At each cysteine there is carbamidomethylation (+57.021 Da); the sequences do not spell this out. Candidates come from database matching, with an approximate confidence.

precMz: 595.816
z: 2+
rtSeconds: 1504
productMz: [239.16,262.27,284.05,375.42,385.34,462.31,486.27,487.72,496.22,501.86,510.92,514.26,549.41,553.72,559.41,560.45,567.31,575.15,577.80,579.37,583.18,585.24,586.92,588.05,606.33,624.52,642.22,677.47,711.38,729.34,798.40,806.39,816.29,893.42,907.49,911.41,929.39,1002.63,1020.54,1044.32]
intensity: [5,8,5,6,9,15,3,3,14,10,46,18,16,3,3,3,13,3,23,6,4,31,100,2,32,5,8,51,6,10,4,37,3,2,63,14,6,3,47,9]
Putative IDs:
1. AVLTEAGSSIDK (firm, 99%)
Elemental formula: C50H87N13O20
Calculated mass: 1189.6190 Da
Backbone bonds with an ion: 11 of 11
Ion assignments: 262.27 y2, 284.05 b3, 375.42 y3, 385.34 b4, 462.31 y4, 486.27 a5, 496.22 b5-H2O, 501.86 y10-H2O^2+, 510.92 y10^2+, 514.26 b5, 549.41 y5, 560.45 y11^2+, 567.31 b6-H2O, 585.24 b6, 586.92 prec-H2O^2+, 606.33 y6, 624.52 b7-H2O, 642.22 b7, 677.47 y7, 711.38 b8-H2O, 729.34 b8, 798.40 b9-H2O, 806.39 y8, 816.29 b9, 907.49 y9, 911.41 b10-H2O, 929.39 b10, 1002.63 y10-H2O, 1020.54 y10, 1044.32 b11

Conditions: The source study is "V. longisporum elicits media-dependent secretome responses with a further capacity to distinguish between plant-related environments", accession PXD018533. This one is from Verticillium longisporum. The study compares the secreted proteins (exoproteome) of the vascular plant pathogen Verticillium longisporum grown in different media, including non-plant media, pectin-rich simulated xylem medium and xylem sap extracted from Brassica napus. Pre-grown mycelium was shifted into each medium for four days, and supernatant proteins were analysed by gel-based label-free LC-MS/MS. Experimental condition: strain: Vl43; material: culture supernatant (exoproteome); medium: simulated xylem medium; time: 4 days in test medium after 4 days pre-culture. Proteolysis: trypsin. Instrument: LTQ Orbitrap Velos, CID. Fragments were measured at unit resolution, so match them within 0.5 m/z.